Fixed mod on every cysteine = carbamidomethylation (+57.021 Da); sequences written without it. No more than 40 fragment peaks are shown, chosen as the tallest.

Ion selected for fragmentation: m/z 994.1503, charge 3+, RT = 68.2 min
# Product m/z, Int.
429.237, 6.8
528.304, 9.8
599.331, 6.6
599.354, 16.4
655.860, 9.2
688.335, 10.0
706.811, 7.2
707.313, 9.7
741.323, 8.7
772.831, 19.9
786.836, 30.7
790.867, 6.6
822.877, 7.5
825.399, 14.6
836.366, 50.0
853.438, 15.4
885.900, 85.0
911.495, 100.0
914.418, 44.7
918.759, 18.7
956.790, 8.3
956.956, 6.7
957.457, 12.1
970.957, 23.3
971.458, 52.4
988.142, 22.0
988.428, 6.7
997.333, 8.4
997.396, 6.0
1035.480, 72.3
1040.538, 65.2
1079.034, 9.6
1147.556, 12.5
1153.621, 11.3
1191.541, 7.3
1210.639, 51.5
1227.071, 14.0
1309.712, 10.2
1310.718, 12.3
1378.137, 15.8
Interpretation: ILSDVCHSFTDHCVVGIEPNTPILT(fo)K [45%]; alternatively ILSDVCHSFTDHCVVGIEPNT(fo)PILTK [25%]; alternatively ILSDVCHSFTDHCVVGIEPNTPILTK(fo) [20%]
Same sequence; the site is what is uncertain.
Observed mass: 2979.429 Da
Annotated peaks, taking the likeliest candidate:
- 429.237: b4
- 528.304: b5
- 688.335: b6
- 706.811: b12(2+)
- 707.313: b12(2+) iso1
- 786.836: b13(2+)
- 825.399: b7
- 836.366: b14(2+)
- 853.438: y15(2+)
- 885.900: b15(2+)
- 914.418: b16(2+)
- 970.957: b17(2+)
- 971.458: b17(2+) iso1
- 988.142: prec-H2O(3+)
- 1035.480: b18(2+)
- 1191.541: b21(2+)
- 1227.071: y21(2+)
- 1309.712: y12
- 1310.718: y12 iso1

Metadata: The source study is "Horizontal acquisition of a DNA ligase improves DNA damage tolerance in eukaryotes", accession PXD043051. Material from Adineta vaga was analysed. The proteins underwent trypsin digestion. What were the spectra measured on? timsTOF Pro.